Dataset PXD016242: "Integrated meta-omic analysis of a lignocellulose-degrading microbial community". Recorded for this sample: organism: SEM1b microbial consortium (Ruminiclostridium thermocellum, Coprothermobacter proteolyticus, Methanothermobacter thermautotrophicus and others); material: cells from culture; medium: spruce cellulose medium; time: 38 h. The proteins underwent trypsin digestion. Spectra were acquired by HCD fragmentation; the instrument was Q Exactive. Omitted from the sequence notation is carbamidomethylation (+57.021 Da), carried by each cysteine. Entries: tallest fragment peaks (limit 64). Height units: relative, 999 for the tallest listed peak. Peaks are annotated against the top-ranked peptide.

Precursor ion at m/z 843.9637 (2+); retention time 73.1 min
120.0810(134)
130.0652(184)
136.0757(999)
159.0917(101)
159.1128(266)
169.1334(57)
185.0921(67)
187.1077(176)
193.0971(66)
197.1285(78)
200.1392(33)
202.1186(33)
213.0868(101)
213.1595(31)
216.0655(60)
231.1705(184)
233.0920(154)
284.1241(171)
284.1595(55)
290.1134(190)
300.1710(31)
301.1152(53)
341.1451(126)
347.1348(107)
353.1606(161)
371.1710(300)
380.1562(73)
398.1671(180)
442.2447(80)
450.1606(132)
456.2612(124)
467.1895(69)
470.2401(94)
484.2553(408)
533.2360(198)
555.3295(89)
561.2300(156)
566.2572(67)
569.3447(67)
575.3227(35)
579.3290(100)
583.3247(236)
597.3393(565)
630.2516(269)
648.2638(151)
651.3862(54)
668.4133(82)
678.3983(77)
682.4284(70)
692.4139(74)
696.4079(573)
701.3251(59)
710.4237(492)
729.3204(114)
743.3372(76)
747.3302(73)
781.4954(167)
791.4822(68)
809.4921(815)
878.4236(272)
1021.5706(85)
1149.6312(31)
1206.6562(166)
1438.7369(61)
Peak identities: 231.1705 y2 +VL, 878.4236 y9, 197.1285 b2 +VP, 284.1595 b3 +S, 470.2401 b4 +W, 583.3247 b5 +I, 696.4079 b6 +L, 809.4921 b7 +I, 1021.5706 b9 +PD, 1149.6312 b11 +AG, 1206.6562 b12 +G, 213.1595 y2-H2O, 678.3983 b6-H2O, 791.4822 b7-H2O, 1438.7369 b14-H2O, 169.1334 a2, 442.2447 a4, 555.3295 a5, 668.4133 a6, 781.4954 a7, 284.1241 internal PDA, 301.1152 internal DAGG, 341.1451 internal PDAG, 353.1606 internal PSW-H2O, 371.1710 internal PSW, 398.1671 internal PDAGG, 484.2553 internal PSWI, 561.2300 internal PDAGGY, 597.3393 internal PSWIL, 710.4237 internal PSWILI, 136.0757 imm(Y), 159.0917 imm(W)
Possible identities:
1) VPSWILIPDAGGYSVL, secure
Modified residues: none; Molecular formula: C81H123N17O22; Theoretical neutral mass: 1685.9029 Da; Explained intensity: 67%; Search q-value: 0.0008; Taxon: Tepidanaerobacter acetatoxydans; Cleavage: one end was not made by the enzyme